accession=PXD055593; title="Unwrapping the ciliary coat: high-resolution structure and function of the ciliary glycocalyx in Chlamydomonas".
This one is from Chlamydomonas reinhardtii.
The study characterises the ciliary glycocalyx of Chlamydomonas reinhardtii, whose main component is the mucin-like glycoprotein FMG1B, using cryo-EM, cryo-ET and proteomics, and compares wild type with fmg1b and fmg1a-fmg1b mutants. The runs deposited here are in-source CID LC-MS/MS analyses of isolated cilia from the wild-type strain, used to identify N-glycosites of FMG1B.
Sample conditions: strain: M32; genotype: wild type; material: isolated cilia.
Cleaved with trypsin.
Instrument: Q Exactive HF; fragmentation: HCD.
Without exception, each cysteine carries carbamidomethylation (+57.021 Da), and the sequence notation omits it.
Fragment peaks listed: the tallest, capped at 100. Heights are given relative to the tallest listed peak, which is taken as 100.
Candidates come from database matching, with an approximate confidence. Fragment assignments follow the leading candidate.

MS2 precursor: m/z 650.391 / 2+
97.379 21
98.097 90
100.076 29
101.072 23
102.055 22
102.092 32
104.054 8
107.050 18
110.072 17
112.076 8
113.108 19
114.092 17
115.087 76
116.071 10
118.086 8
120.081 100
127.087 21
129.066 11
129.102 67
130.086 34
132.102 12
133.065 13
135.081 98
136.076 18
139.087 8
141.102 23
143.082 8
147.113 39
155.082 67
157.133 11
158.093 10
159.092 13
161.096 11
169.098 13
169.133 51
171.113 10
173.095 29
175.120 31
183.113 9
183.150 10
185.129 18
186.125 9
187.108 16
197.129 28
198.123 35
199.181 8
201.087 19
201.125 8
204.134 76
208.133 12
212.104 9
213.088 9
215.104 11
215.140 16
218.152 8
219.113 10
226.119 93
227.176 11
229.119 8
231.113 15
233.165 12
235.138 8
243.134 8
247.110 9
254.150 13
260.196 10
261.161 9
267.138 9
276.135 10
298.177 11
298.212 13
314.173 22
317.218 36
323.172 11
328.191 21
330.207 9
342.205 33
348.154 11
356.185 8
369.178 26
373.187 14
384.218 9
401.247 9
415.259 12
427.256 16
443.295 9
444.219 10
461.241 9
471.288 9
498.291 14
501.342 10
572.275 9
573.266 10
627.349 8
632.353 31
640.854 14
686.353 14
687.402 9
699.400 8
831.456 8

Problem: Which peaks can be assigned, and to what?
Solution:
m/z 147.11: y1 +K
m/z 204.13: y2 +G
m/z 317.22: y3 +L
m/z 501.34: y5 +AL
m/z 226.12: b2 +PQ
m/z 373.19: b3 +F
m/z 444.22: b4 +A
m/z 573.27: b5 +E
m/z 686.35: b6 +L
m/z 129.10: y1-H2O
m/z 130.09: y1-NH3
m/z 186.13: y2-H2O
m/z 187.11: y2-NH3
m/z 198.12: a2
m/z 298.21: internal LLA
m/z 314.17: internal AEL
m/z 348.15: internal FAE
m/z 427.26: internal AELL
m/z 461.24: internal FAEL
m/z 101.07: imm(Q)
m/z 102.06: imm(E)
m/z 120.08: imm(F)

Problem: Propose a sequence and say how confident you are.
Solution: PQFAELLALLGK, probability 99%